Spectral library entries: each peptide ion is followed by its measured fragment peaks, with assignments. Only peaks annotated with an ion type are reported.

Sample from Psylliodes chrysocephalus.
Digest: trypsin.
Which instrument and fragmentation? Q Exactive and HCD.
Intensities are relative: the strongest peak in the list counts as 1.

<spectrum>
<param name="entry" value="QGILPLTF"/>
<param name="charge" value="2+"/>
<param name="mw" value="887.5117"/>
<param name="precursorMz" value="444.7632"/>
<masses>70.066 74.061 84.045 86.097 101.071 120.081 166.086 183.149 186.089 211.144 249.124 267.134 281.161 294.179 299.172 312.191 394.244 395.229 412.256 459.260 477.266 509.309</masses>
<heights>0.201 0.468 0.030 0.604 0.052 0.683 1.000 0.122 0.031 0.164 0.056 0.508 0.030 0.037 0.383 0.104 0.165 0.031 0.209 0.139 0.036 0.139</heights>
<annotation>"Imm-P" "Imm-T" "Imm-Q-NH3" "Imm-L/I" "a(1)" "Imm-F" "y(1)" "internal-LP-CO" "b(2)" "internal-LP" "y(2)-H2O" "y(2)" "b(3)-H2O" "internal-PLT-H2O" "b(3)" "internal-PLT" "b(4)-H2O" "b(4)-NH3" "b(4)" "y(4)-H2O" "y(4)" "b(5)"</annotation>
</spectrum>
Confidence: 99%